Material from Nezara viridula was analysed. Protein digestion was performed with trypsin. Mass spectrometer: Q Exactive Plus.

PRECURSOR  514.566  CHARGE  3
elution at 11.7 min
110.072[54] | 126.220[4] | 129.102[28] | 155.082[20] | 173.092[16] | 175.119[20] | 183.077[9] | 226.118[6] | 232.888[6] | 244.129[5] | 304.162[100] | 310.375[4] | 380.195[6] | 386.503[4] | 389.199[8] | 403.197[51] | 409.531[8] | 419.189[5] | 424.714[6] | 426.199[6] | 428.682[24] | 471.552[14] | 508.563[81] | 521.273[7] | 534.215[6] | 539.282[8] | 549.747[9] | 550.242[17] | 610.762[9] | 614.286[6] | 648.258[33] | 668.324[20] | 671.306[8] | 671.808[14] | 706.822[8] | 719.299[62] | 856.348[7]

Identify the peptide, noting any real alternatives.
EADKLEHANDDER (confident)

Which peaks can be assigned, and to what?
110.072 -> immonium H; 173.092 -> a2; 175.119 -> y1; 183.077 -> b2-H2O; 244.129 -> internal-DK; 304.162 -> y2; 380.195 -> internal-LEH; 403.197 -> b7-H2O^2; 409.531 -> y10^3; 419.189 -> y3; 426.199 -> b4-H2O; 428.682 -> y7^2; 471.552 -> y12^3; 508.563 -> precursor-H2O^3; 534.215 -> y4; 539.282 -> b5-H2O; 549.747 -> y9^2; 610.762 -> b11-H2O^2; 648.258 -> y5; 668.324 -> b6-H2O; 671.306 -> y11^2; 706.822 -> y12^2; 719.299 -> y6; 856.348 -> y7